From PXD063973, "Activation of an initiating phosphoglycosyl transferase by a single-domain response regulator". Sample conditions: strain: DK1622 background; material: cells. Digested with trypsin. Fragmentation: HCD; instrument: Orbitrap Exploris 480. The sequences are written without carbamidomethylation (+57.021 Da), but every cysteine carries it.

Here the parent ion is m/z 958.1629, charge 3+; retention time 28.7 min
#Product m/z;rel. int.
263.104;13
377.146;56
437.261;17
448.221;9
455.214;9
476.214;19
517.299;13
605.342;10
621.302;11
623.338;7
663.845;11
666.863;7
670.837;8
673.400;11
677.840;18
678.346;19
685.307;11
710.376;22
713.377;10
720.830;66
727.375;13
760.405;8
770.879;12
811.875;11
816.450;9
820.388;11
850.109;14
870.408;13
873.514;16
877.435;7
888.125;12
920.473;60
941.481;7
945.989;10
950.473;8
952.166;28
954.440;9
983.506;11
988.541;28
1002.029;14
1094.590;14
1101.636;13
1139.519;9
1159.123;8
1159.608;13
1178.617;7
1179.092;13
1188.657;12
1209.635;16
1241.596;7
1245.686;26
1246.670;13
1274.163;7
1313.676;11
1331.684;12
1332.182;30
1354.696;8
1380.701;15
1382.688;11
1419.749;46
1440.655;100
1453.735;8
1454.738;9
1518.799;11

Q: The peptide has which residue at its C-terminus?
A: It is lysine (K).

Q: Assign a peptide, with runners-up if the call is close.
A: LPDETEGKIEELVSSGSIDSIRPTATK
Match confidence: 0.99

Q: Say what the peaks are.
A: [(920.473, "y26^3+"), (1419.749, "y14"), (1332.182, "y25^2+ M+1"), (988.541, "y9"), (952.166, "prec-H2O^3+"), (1245.686, "y12"), (710.376, "y14^2+"), (678.346, "b12^2+ M+1"), (677.840, "b12^2+"), (437.261, "y8^2+"), (1209.635, "y23^2+"), (873.514, "y8"), (1002.029, "y19^2+"), (1094.590, "y21^2+"), (870.408, "b8"), (1101.636, "y10"), (517.299, "y5"), (727.375, "b13^2+"), (770.879, "b14^2+"), (888.125, "y25^3+"), (1331.684, "y25^2+"), (1188.657, "y11"), (685.307, "b6"), (621.302, "b11^2+"), (983.506, "b9"), (673.400, "y6"), (1518.799, "y15"), (455.214, "b4"), (1454.738, "b13 M+1"), (816.450, "y16^2+"), (1159.123, "y22^2+"), (1453.735, "b13"), (1354.696, "b12"), (1178.617, "b22^2+"), (1241.596, "b11"), (877.435, "b17-H2O^2+"), (1274.163, "y24^2+"), (623.338, "y12^2+"), (666.863, "y13^2+")]